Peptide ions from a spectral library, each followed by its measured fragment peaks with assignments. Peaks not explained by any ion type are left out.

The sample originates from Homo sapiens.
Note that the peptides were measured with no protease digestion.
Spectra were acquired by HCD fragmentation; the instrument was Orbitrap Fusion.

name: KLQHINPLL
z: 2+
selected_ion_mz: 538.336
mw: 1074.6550
msms:
  472.7930: 100  # b8++
  734.4385: 99  # b6
  416.2504: 92  # b7++
  86.0970: 86  # imm(L/I)
  367.7230: 68  # b6++
  84.0814: 53  # imm(K-NH3)
  183.1510: 51  # int. PL-CO
  507.3094: 44  # b4
  110.0721: 43  # imm(H)
  342.2422: 34  # y3
  620.3950: 28  # b5
  717.4130: 27  # b6-NH3
  211.1463: 23  # int. PL
  359.2092: 22  # b6-NH3++
  706.4377: 14  # y6
  379.2128: 14  # int. LQH
  251.1528: 13  # int. HI
  365.1971: 13  # int. HIN
  456.2864: 11  # y4
  223.1575: 10  # int. HI-CO
  245.1885: 10  # y2
  407.7372: 10  # b7-NH3++
  370.2491: 9  # b3
  592.3991: 9  # a5
  529.3359: 9  # parent-H2O++
  490.2832: 9  # b4-NH3
  479.3134: 8  # a4
  132.1030: 8  # y1
  266.1274: 7  # int. QH
  101.0717: 7  # imm(Q)
  352.2377: 7  # b3-H2O
  493.2565: 6  # int. QHIN
  212.1048: 6  # int. NP
  716.4241: 5  # b6-H2O
Match confidence: 99%

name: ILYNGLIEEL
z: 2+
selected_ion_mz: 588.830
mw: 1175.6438
msms:
  86.0962: 100  # imm(L/I)
  136.0755: 93  # imm(Y)
  132.1017: 61  # y1
  243.1340: 50  # y2-H2O
  102.0547: 27  # imm(E)
  84.0442: 24  # imm(E-H2O)
  674.3874: 16  # b6
  261.1447: 16  # y2
  390.1875: 16  # y3
  199.1804: 15  # a2
  372.1772: 15  # y3-H2O
  285.1558: 13  # int. NGL
  227.1754: 13  # b2
  503.2722: 9  # y4
  544.2778: 9  # b5-NH3
  335.1356: 9  # int. YNG
  398.2403: 9  # int. NGLI
  787.4734: 8  # b7
Match confidence: 99%